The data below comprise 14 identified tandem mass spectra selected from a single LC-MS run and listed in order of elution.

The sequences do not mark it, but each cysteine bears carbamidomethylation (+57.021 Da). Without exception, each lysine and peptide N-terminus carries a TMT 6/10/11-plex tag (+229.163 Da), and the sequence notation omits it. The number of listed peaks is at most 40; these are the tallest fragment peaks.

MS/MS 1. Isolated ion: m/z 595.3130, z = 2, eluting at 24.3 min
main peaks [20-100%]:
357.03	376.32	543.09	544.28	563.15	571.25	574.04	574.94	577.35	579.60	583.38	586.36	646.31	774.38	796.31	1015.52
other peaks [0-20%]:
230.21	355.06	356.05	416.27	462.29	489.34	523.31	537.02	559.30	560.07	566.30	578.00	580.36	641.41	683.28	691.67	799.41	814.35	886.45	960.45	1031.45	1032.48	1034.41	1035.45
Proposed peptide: WQPSASER
Posterior probability: 99%
Competing matches: n/a
Modified residues: only the fixed ones | Calculated monoisotopic mass: 1188.6090 Da | Precursor mass error: +2.0 ppm | Bonds covered: 7 of 7 | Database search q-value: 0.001 | Observed mass: 1188.611 Da
Explained peaks: 416.27 is b1, 462.29 is y4, 544.28 is b2, 586.36 is precursor-H2O^2, 641.41 is b3, 646.31 is y6, 774.38 is y7, 799.41 is b5, 886.45 is b6, 1015.52 is b7

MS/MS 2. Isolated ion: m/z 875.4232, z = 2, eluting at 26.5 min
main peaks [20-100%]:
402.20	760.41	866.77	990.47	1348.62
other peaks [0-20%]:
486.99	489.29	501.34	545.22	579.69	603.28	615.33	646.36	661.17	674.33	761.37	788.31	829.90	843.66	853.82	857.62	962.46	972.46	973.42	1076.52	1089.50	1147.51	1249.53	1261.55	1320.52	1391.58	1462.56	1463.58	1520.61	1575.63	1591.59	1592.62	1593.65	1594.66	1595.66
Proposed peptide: GDSNANSDVCAAALR
Posterior probability: 99%
Competing matches: n/a
Modified residues: only the fixed ones | Calculated monoisotopic mass: 1748.8315 Da | Precursor mass error: +0.2 ppm | Bonds covered: 12 of 14 | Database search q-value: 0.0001 | Observed mass: 1748.832 Da
Explained peaks: 402.20 is b2, 489.29 is b3, 501.34 is y5, 603.28 is b4, 646.36 is a5, 661.17 is y6, 674.33 is b5, 760.41 is y7, 761.37 is y7+i, 788.31 is b6, 866.77 is precursor-H2O^2, 962.46 is y9, 972.46 is b8-H2O, 973.42 is b8-NH3, 990.47 is b8, 1076.52 is y10, 1089.50 is b9, 1147.51 is y11, 1249.53 is b10, 1261.55 is y12, 1320.52 is b11, 1348.62 is y13, 1391.58 is b12, 1462.56 is b13, 1575.63 is b14

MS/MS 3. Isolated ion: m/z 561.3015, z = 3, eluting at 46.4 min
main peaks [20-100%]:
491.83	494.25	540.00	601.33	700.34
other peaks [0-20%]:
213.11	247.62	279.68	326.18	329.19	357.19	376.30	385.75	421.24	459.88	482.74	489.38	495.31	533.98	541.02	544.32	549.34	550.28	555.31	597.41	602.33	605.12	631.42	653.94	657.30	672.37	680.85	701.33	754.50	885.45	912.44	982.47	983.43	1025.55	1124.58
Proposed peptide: QGEGVPDLVHVM(ox)R
Posterior probability: 99%
Competing matches: n/a
Modified residues: oxidation on M12 | Calculated monoisotopic mass: 1680.8820 Da | Precursor mass error: +0.4 ppm | Bonds covered: 10 of 12 | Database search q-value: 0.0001 | Observed mass: 1680.883 Da
Explained peaks: 279.68 is y4^2, 329.19 is y5^2, 385.75 is y6^2, 421.24 is y3, 482.74 is y8-H2O^2, 491.83 is y8^2, 544.32 is b3, 555.31 is precursor-H2O^3, 601.33 is b4, 602.33 is b4+i, 631.42 is b10^2, 653.94 is y12-H2O^2, 657.30 is y5, 680.85 is b11^2, 700.34 is b5, 701.33 is b5+i, 754.50 is b12^2, 885.45 is y7, 912.44 is b7, 982.47 is y8, 983.43 is y8+i, 1025.55 is b8, 1124.58 is b9

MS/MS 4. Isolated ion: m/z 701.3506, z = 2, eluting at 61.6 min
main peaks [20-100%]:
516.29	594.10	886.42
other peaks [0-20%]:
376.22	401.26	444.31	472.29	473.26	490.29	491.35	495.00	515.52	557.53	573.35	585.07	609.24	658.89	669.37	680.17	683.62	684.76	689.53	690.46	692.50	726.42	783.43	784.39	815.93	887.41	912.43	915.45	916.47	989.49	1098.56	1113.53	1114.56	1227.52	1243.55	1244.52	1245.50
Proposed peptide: GNDPLGEWER
Posterior probability: 99%
Competing matches: n/a
Modified residues: only the fixed ones | Calculated monoisotopic mass: 1400.6887 Da | Precursor mass error: -1.5 ppm | Bonds covered: 7 of 9 | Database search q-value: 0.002 | Observed mass: 1400.687 Da
Explained peaks: 401.26 is b2, 472.29 is y3-H2O, 490.29 is y3, 491.35 is y3+i, 516.29 is b3, 692.50 is precursor-H2O^2, 726.42 is b5, 783.43 is b6, 886.42 is y7, 887.41 is y7+i, 912.43 is b7, 1098.56 is b8, 1227.52 is b9

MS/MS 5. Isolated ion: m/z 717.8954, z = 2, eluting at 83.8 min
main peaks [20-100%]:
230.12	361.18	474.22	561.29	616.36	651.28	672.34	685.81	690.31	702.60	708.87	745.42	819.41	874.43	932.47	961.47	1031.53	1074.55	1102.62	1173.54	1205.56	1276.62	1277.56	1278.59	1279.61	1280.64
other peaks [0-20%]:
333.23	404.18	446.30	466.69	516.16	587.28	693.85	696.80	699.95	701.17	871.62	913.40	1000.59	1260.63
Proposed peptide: MISEELVAASR
Posterior probability: 99%
Competing matches: n/a
Modified residues: only the fixed ones | Calculated monoisotopic mass: 1433.7751 Da | Precursor mass error: +0.8 ppm | Bonds covered: 10 of 10 | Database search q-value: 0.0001 | Observed mass: 1433.776 Da
Explained peaks: 333.23 is a1 or y3, 361.18 is b1, 404.18 is y4, 446.30 is a2, 474.22 is b2, 561.29 is b3, 616.36 is y6, 672.34 is b4-H2O, 690.31 is b4, 708.87 is precursor-H2O^2, 745.42 is y7, 819.41 is b5, 874.43 is y8, 932.47 is b6, 961.47 is y9, 1031.53 is b7, 1074.55 is y10, 1102.62 is b8, 1173.54 is b9, 1260.63 is b10

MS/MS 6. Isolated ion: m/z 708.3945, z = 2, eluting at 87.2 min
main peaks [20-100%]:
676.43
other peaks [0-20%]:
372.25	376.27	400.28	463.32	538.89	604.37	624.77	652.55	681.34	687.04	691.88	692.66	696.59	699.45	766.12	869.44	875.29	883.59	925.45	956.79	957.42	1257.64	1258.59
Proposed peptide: GIM(ox)GMFASK
Posterior probability: 90%
Competing matches: n/a
Modified residues: oxidation on M3 | Calculated monoisotopic mass: 1414.7718 Da | Precursor mass error: +1.9 ppm | Bonds covered: 4 of 8 | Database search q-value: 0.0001 | Observed mass: 1414.774 Da
Explained peaks: 376.27 is y1, 400.28 is b2, 463.32 is y2, 604.37 is b4, 699.45 is precursor-H2O^2

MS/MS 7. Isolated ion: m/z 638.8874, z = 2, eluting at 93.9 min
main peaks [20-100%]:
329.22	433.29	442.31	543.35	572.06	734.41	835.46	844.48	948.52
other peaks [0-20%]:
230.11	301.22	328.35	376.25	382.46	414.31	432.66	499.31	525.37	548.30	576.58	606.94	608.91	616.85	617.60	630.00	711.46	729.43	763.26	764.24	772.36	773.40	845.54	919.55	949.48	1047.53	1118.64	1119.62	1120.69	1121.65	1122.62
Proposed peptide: VLTWDGK
Posterior probability: 99%
Competing matches: n/a
Modified residues: only the fixed ones | Calculated monoisotopic mass: 1275.7593 Da | Precursor mass error: +0.8 ppm | Bonds covered: 6 of 6 | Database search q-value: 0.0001 | Observed mass: 1275.760 Da
Explained peaks: 301.22 is a1, 329.22 is b1, 376.25 is y1, 414.31 is a2, 433.29 is y2, 442.31 is b2, 525.37 is b3-H2O, 543.35 is b3, 548.30 is y3, 630.00 is precursor-H2O^2, 711.46 is b4-H2O, 729.43 is b4, 734.41 is y4, 835.46 is y5, 844.48 is b5, 845.54 is b5+i, 948.52 is y6, 949.48 is y6+i

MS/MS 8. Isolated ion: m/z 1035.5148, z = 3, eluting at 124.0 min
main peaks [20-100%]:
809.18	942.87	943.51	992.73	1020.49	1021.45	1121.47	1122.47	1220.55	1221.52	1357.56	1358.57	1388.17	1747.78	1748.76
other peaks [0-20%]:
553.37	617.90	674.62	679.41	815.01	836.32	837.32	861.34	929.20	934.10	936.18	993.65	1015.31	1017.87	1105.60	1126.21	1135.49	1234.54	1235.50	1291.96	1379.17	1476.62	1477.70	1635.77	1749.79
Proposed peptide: TPTSASSMLELETGLHVTPSPSESSSSR
Posterior probability: 90%
Competing matches: n/a
Modified residues: only the fixed ones | Calculated monoisotopic mass: 3103.5182 Da | Precursor mass error: +1.4 ppm | Bonds covered: 10 of 27 | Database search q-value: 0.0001 | Observed mass: 3103.523 Da
Explained peaks: 553.37 is b9^2, 617.90 is b10^2, 679.41 is y13^2, 815.01 is y16^2, 836.32 is y8, 837.32 is y8+i, 861.34 is b7, 934.10 is b16-H2O^2, 936.18 is y18^2, 942.87 is b16^2, 992.73 is b17^2, 1020.49 is y10, 1021.45 is y10+i, 1105.60 is b9, 1121.47 is y11, 1126.21 is b20-H2O^2, 1135.49 is b20^2, 1220.55 is y12, 1221.52 is y12+i, 1234.54 is b10, 1235.50 is b10+i, 1291.96 is b23^2, 1357.56 is y13, 1358.57 is y13+i, 1476.62 is b12, 1477.70 is b12+i, 1747.78 is b15

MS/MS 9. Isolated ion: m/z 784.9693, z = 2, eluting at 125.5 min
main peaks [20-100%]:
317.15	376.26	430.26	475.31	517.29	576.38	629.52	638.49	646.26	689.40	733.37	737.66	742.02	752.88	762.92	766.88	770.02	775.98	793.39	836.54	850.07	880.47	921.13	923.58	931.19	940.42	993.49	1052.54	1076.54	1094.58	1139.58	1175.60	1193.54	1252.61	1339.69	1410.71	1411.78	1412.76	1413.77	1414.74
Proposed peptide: SISESFLTVK
Posterior probability: 99%
Competing matches: n/a
Modified residues: only the fixed ones | Calculated monoisotopic mass: 1567.9227 Da | Precursor mass error: +0.9 ppm | Bonds covered: 9 of 9 | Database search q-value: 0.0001 | Observed mass: 1567.924 Da
Explained peaks: 317.15 is b1, 376.26 is y1, 430.26 is b2, 475.31 is y2, 517.29 is b3, 576.38 is y3, 646.26 is b4, 689.40 is y4, 733.37 is b5, 775.98 is precursor-H2O^2, 836.54 is y5, 880.47 is b6, 923.58 is y6, 993.49 is b7, 1052.54 is y7, 1076.54 is b8-H2O, 1094.58 is b8, 1139.58 is y8, 1175.60 is b9-H2O, 1193.54 is b9, 1252.61 is y9

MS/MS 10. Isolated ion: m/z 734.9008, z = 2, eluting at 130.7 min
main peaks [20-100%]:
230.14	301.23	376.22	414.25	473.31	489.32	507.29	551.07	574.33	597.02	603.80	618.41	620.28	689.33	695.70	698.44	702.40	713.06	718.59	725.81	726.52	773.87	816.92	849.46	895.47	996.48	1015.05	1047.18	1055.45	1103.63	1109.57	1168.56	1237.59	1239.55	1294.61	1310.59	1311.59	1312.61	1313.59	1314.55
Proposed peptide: AICQFFLQGR
Posterior probability: 99%
Competing matches: n/a
Modified residues: only the fixed ones | Calculated monoisotopic mass: 1467.7859 Da | Precursor mass error: +0.7 ppm | Bonds covered: 9 of 9 | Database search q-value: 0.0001 | Observed mass: 1467.787 Da
Explained peaks: 301.23 is b1, 414.25 is b2, 473.31 is y4, 574.33 is b3, 620.28 is y5, 702.40 is b4, 725.81 is precursor-H2O^2, 849.46 is b5, 895.47 is y7, 996.48 is b6, 1055.45 is y8, 1109.57 is b7, 1168.56 is y9, 1237.59 is b8, 1294.61 is b9

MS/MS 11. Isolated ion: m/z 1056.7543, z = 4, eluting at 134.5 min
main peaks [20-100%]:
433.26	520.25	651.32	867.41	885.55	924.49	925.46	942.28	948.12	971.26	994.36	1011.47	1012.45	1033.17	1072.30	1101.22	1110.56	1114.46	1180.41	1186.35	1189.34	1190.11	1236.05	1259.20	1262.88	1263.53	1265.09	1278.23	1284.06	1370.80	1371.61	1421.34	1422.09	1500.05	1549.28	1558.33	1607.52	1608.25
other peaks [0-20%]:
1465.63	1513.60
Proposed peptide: EQAQQAGLDDEVPHGQESDLFSETSSVVSGSEMSGK
Posterior probability: 90%
Competing matches: n/a
Modified residues: only the fixed ones | Calculated monoisotopic mass: 4222.9854 Da | Precursor mass error: +0.6 ppm | Bonds covered: 13 of 35 | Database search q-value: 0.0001 | Observed mass: 4222.988 Da
Explained peaks: 433.26 is y2, 520.25 is y3, 651.32 is y4, 867.41 is y6, 885.55 is b6, 924.49 is y7, 925.46 is y7+i, 994.36 is y8-NH3, 1011.47 is y8, 1012.45 is y8+i, 1110.56 is y9, 1189.34 is b20^2, 1262.88 is b21^2, 1370.80 is b23^2, 1421.34 is b24^2, 1513.60 is b12, 1607.52 is b28^2

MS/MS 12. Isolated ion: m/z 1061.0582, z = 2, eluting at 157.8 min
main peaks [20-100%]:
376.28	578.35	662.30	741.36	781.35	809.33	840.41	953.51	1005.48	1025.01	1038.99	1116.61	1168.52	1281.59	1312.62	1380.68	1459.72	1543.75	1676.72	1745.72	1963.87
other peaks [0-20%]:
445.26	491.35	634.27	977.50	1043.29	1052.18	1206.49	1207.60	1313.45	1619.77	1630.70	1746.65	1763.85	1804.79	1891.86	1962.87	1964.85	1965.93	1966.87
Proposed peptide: SQGCFPVYLVYSDK
Posterior probability: 99%
Competing matches: n/a
Modified residues: only the fixed ones | Calculated monoisotopic mass: 2120.1018 Da | Precursor mass error: +0.0 ppm | Bonds covered: 12 of 13 | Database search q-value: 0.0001 | Observed mass: 2120.102 Da
Explained peaks: 376.28 is y1, 445.26 is b2, 491.35 is y2, 578.35 is y3, 634.27 is a4, 662.30 is b4, 741.36 is y4, 781.35 is a5, 809.33 is b5, 840.41 is y5, 953.51 is y6, 977.50 is a7, 1005.48 is b7, 1052.18 is precursor-H2O^2, 1116.61 is y7, 1168.52 is b8, 1281.59 is b9, 1312.62 is y9, 1313.45 is y9+i, 1380.68 is b10, 1459.72 is y10, 1543.75 is b11, 1619.77 is y11, 1630.70 is b12, 1676.72 is y12, 1745.72 is b13, 1746.65 is b13+i, 1804.79 is y13

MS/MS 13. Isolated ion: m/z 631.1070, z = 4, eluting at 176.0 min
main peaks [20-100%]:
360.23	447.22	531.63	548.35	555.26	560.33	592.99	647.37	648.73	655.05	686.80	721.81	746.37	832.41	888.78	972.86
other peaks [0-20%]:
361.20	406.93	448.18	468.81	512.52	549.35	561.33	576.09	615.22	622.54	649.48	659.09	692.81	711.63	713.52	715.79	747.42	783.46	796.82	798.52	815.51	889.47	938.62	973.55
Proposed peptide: LHGSVGGAQNLSALGALVSLSNAR
Posterior probability: 90%
Competing matches: n/a
Modified residues: only the fixed ones | Calculated monoisotopic mass: 2520.3975 Da | Precursor mass error: +0.5 ppm | Bonds covered: 8 of 23 | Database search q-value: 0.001 | Observed mass: 2520.399 Da
Explained peaks: 360.23 is y3, 361.20 is y3+i, 447.22 is y4, 448.18 is y4+i, 560.33 is y5, 561.33 is y5+i, 576.09 is b10^2, 647.37 is y6, 686.80 is y14^2, 711.63 is b13^2, 746.37 is y7, 747.42 is y7+i, 798.52 is y16-H2O^2, 832.41 is b16^2, 888.78 is b17^2

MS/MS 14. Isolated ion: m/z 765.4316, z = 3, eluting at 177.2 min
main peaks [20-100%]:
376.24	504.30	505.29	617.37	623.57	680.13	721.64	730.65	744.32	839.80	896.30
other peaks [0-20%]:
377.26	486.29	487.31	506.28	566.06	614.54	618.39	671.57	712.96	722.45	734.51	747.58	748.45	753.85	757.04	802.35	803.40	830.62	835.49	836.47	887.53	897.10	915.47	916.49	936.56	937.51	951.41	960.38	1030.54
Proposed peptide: SQQTQLNTDLTAFLQK
Posterior probability: 90%
Competing matches: n/a
Modified residues: only the fixed ones | Calculated monoisotopic mass: 2293.2684 Da | Precursor mass error: +2.0 ppm | Bonds covered: 9 of 15 | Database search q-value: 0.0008 | Observed mass: 2293.273 Da
Explained peaks: 376.24 is y1, 377.26 is y1+i, 486.29 is y2-H2O, 487.31 is y2-NH3, 504.30 is y2, 505.29 is y2+i, 566.06 is b8^2, 614.54 is b9-H2O^2, 617.37 is y3, 618.39 is y3+i, 623.57 is b9^2, 680.13 is b10^2, 721.64 is b11-H2O^2, 730.65 is b11^2, 757.04 is b12-H2O^2, 802.35 is b5, 803.40 is b5+i, 830.62 is b13-H2O^2, 835.49 is y5, 836.47 is y5+i, 839.80 is b13^2, 896.30 is b14^2, 915.47 is b6, 936.56 is y6

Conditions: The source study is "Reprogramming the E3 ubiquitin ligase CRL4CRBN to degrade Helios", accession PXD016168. The sample is from Homo sapiens. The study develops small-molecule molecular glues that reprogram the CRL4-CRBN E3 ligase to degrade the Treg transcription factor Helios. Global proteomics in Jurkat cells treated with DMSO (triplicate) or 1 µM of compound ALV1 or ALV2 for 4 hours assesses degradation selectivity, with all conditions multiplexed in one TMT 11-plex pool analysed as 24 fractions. Conditions of this sample: run type: fraction series; strain: Jurkat; material: cells; health: T-cell acute lymphoblastic leukemia cell line; time: 4 hours; tmt channels: vehicle (DMSO) x3, ALV1 1 µM, ALV2 1 µM; fraction: 6. Protein cleavage by trypsin. The spectra come from Orbitrap Fusion Lumos, and fragmentation was by CID. Expect fragment mass errors of up to 0.5 m/z.